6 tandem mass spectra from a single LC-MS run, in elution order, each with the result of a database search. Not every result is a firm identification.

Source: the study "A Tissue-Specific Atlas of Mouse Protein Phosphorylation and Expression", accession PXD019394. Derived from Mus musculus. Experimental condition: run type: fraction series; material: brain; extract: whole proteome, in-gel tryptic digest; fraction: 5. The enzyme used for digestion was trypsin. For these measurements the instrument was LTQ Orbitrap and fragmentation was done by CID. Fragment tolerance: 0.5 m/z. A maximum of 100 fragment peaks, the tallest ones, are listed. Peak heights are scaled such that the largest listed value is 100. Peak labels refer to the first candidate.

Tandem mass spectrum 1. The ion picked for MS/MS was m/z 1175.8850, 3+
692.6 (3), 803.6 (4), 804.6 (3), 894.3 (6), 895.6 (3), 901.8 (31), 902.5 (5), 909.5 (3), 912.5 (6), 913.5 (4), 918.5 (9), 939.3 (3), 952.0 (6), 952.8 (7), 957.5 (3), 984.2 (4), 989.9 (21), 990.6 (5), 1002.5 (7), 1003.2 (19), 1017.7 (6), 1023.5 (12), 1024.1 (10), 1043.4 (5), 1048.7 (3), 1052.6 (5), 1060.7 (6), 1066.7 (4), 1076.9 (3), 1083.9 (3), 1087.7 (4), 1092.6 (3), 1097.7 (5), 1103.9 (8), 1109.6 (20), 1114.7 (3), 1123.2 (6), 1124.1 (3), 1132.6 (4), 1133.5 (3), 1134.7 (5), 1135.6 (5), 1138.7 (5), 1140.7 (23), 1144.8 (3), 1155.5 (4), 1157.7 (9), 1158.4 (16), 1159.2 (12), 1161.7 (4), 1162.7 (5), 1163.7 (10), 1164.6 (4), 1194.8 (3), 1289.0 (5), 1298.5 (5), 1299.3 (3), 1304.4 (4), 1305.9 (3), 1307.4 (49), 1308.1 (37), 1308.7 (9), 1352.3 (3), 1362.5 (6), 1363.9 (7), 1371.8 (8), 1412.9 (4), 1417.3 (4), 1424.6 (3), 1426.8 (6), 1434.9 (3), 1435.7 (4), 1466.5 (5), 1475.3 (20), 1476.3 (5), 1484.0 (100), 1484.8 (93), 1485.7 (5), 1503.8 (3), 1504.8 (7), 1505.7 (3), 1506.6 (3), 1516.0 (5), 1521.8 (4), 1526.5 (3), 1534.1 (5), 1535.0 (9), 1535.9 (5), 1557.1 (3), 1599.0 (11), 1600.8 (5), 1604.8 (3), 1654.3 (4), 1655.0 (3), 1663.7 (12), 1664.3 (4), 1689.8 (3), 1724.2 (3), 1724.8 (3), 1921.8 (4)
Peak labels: y29^2 (1484.0), y26^2 (1307.4), y17^2 (901.8), y29^3 (989.9), y32^3 (1109.6), y29-H2O^2 (1475.3), y19^2 (1003.2), y30^3 (1023.5), y32^2 (1663.7), y31^2 (1599.0), y30^2 (1535.0), y27^2 (1371.8), b8 (912.5), y20^2 (1052.6), b28^2 (1417.3), b8 iso1 (913.5), b15 (1521.8), y28^2 (1435.7), y24^2 (1194.8)
Rank 1: AQEETPQQPEAAAAVTTPVTPAGHSHPETN[Deamidated]SNEK (very low, 20%); alternatively AQEETPQQPEAAAAVTTPVTPAGHSHPETNSN[Deamidated]EK (very low, 20%); alternatively AQEETPQQPEAAAAVTTPVTPAGHSHPETNSNEK at M+1 (very low, 15%)
Observed mass: 3524.633 Da

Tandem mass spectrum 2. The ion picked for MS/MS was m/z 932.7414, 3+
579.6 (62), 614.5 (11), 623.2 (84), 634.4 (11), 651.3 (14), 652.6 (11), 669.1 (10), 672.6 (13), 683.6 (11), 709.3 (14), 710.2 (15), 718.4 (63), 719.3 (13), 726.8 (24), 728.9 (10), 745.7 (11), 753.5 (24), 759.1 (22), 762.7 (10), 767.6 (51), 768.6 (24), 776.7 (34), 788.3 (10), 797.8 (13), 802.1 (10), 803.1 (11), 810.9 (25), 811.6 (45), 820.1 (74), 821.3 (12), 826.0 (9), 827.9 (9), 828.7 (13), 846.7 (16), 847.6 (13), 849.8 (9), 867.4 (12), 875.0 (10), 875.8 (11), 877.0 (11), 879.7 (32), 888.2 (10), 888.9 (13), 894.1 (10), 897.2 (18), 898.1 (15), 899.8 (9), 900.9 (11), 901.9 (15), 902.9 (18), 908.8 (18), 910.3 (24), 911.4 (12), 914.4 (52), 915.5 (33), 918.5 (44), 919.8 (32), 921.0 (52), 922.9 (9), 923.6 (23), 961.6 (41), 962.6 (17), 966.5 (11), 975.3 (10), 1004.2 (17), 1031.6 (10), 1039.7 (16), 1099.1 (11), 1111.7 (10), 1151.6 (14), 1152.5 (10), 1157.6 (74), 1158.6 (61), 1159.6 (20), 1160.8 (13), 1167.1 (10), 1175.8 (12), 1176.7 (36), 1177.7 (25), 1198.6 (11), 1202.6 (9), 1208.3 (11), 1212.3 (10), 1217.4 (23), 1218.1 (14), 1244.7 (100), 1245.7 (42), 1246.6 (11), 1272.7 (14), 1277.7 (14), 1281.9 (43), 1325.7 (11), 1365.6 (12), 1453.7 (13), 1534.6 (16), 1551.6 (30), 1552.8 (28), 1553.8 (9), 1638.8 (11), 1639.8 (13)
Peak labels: y11 (1244.7), y11^2 (623.2), y10 (1157.6), y6 (718.4), y10^2 (579.6), y10 iso1 (1158.6), b14-H2O^2 (811.6), b16^2 (918.5), b22^2 (1281.9), y11 iso1 (1245.7), y8 (961.6), b13^2 (776.7), y8 iso1 (962.6), b12 (1453.7), b14 (1639.8), y6 iso1 (719.3), y12^2 (672.6)
Rank 1: DSGQWHYFDDN[Deamidated]SVSPVNENQIESK (very low, 35%); alternatively DSGQ[Deamidated]WHYFDDNSVSPVNENQIESK (very low, 25%); alternatively DSGQWHYFDDNSVSPVN[Deamidated]ENQIESK (very low, 20%)
Observed mass: 2795.202 Da

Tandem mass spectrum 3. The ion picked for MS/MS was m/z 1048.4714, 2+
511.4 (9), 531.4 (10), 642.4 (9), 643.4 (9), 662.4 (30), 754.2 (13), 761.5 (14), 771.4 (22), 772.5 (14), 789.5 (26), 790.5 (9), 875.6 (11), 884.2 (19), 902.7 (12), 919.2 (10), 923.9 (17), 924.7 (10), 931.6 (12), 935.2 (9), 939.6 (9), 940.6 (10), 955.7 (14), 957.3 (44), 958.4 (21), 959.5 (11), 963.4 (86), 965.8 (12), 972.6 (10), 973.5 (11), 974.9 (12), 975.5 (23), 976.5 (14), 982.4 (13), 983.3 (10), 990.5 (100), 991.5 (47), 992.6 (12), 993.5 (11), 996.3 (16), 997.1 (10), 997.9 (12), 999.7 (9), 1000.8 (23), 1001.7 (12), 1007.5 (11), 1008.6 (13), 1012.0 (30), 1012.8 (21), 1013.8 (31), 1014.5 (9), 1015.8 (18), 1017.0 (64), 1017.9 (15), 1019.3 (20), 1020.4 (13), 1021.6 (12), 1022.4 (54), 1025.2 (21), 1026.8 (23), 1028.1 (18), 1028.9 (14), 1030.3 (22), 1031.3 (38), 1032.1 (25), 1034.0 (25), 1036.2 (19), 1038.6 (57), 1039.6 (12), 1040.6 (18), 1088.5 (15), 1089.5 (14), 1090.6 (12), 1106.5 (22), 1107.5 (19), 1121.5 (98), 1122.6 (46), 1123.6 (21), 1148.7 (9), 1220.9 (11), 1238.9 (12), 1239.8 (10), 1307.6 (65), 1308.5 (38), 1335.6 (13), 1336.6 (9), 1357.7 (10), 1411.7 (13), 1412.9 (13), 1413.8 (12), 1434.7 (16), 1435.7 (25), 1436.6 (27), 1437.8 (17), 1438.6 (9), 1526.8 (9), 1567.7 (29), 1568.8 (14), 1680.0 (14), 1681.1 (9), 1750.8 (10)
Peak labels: y9 (990.5), y10 (1121.5), y11 (1307.6), y9 iso1 (991.5), y10 iso1 (1122.6), y11 iso1 (1308.5), y6 (662.4), y13 (1567.7), y12 (1436.6), b7 (789.5), b8 (975.5), b7-H2O (771.4), b9 (1106.5), y12 iso1 (1437.8), b12 (1434.7), b9-H2O (1088.5), b8 iso1 (976.5), y7 (761.5), b7-H2O iso1 (772.5), y13 iso1 (1568.8), b11 (1335.6), y5 (531.4), b15 (1750.8), b5-H2O (511.4), b11 iso1 (1336.6), b6-H2O (642.4), b7 iso1 (790.5)
Rank 1: SVNEVMEWMNN[Deamidated]VMNAQAK (moderate, 75%); alternatively SVNEVMEWMN[Deamidated]NVMNAQAK (very low, 20%)
Observed mass: 2094.928 Da

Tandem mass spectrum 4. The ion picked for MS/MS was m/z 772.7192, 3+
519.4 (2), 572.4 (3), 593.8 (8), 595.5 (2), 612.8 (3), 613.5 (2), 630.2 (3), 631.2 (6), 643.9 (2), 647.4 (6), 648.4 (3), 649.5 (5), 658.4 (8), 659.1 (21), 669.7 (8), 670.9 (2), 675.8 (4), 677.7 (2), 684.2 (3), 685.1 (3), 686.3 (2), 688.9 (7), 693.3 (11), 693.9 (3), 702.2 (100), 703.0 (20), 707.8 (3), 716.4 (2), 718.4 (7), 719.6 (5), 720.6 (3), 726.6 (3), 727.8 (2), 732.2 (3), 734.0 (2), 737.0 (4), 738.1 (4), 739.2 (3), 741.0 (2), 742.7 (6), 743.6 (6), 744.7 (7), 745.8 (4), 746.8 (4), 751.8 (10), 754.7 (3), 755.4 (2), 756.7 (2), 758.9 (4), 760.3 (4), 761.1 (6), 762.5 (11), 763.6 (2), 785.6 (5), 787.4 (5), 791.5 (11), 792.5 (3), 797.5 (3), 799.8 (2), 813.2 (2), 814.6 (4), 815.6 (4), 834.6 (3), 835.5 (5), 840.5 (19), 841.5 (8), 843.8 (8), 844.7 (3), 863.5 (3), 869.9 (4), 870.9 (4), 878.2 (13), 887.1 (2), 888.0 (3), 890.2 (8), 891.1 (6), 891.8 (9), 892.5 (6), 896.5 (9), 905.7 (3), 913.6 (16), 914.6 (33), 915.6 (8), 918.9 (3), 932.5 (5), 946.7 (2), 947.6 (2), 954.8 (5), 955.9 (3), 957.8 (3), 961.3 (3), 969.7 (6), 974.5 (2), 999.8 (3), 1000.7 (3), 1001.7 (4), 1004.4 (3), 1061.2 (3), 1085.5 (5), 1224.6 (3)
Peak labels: y14^2 (702.2), b8 (914.6), y15^2 (751.8), b8-H2O (896.5), y13^2 (658.4), y17^2 (843.8), b8 iso1 (915.6), y7 (718.4), y6 (647.4), y6 iso1 (648.4)
Rank 1: EN[Deamidated]C[Carbamidomethyl]LILAVSPANSDLANSDALK (low, 40%); alternatively ENC[Carbamidomethyl]LILAVSPAN[Deamidated]SDLANSDALK (very low, 35%)
Observed mass: 2315.136 Da

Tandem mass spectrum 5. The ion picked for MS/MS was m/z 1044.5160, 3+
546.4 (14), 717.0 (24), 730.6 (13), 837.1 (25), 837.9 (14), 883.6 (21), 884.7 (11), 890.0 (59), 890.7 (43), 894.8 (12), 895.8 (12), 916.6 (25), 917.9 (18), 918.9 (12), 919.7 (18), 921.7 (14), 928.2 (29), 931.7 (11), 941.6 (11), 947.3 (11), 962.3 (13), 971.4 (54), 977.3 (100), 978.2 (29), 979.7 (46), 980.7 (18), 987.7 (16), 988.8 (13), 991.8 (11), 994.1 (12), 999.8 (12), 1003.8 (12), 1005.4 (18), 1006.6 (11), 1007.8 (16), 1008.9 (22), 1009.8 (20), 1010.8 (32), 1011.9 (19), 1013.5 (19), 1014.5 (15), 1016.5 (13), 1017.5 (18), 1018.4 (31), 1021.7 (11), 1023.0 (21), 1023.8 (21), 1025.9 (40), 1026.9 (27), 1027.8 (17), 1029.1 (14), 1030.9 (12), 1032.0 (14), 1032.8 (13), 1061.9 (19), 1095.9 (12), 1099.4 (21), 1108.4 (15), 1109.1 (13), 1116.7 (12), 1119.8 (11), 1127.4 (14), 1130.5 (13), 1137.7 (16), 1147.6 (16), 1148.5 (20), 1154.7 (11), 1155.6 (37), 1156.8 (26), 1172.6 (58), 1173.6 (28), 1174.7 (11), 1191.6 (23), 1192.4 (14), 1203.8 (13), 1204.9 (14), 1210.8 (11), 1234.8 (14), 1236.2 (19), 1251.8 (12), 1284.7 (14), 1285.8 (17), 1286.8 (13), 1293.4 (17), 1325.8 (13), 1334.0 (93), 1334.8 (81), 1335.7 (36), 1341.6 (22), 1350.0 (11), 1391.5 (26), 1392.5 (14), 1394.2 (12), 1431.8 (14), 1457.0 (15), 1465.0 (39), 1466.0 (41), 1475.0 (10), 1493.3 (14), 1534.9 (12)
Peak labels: y12 (1172.6), y20^2 (979.7), y29^2 (1466.0), y12 iso1 (1173.6), y9 (916.6), y10 (987.7), b30^2 (1493.3), y5 (546.4), y7 (730.6), y10 iso1 (988.8)
Rank 1: VTVDQ[Deamidated]AEETTVGQAEEATVGQAGEAILSQAK (very low, 35%); alternatively VTVDQAEETTVGQ[Deamidated]AEEATVGQAGEAILSQAK (very low, 30%); alternatively VTVDQAEETTVGQAEEATVGQAGEAILSQAK at M+1 (very low, 10%)
Observed mass: 3130.526 Da

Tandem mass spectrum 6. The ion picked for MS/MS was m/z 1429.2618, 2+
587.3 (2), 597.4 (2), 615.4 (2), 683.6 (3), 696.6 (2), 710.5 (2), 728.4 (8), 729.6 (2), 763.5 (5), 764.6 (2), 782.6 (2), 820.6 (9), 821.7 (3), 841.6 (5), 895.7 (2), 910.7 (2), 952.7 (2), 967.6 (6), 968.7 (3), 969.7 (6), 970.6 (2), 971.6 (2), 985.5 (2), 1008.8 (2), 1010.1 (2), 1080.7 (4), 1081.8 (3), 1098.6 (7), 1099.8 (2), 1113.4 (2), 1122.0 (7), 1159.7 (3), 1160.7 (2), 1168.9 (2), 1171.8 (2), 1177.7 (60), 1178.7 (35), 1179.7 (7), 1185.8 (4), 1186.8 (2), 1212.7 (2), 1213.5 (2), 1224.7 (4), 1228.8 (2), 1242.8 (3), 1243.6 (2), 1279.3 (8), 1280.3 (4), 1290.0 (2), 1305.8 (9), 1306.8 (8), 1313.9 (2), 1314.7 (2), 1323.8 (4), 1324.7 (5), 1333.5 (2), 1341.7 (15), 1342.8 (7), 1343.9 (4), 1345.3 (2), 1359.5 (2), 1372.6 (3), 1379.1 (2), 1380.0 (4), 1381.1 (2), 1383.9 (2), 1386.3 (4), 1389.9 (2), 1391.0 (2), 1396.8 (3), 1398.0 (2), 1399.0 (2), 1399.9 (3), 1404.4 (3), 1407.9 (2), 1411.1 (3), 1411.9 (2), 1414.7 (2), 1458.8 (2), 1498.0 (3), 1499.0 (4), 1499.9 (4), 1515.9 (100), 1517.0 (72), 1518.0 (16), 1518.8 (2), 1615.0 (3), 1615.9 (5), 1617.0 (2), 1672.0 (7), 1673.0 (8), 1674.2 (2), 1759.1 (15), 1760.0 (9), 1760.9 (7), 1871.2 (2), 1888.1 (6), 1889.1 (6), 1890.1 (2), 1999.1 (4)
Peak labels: y14 (1515.9), y14 iso1 (1517.0), y11 (1177.7), y11 iso1 (1178.7), b12 (1341.7), y17 (1759.1), y12 (1305.8), y8 (820.6), y12 iso1 (1306.8), y23^2 (1279.3), y16 iso1 (1673.0), b6 (728.4), b9 (1098.6), y16 (1672.0), b12 iso1 (1342.8), y18 iso1 (1889.1), y18 (1888.1), b8 (969.7), y9 (967.6), b7 (841.6), y7 (763.5), b12-NH3 (1324.7), b12-H2O (1323.8), y19-NH3 (1999.1), b11-H2O (1224.7), y9 iso1 (968.7), y8 iso1 (821.7), y11-H2O (1159.7), b11 (1242.8), y15 (1615.0), y14-H2O (1498.0), b5 (615.4), b6 iso1 (729.6), b8 iso1 (970.6), b5-H2O (597.4), b9 iso1 (1099.8), y7 iso1 (764.6)
Rank 1: IGEWELIQESGVPLKPLFGPGYTGIR at M+1 (high, 90%)
Mods: none; Elemental formula: C134H206N32O37; Share of listed intensity explained: 71%; Observed mass: 2856.509 Da (M+1 peak)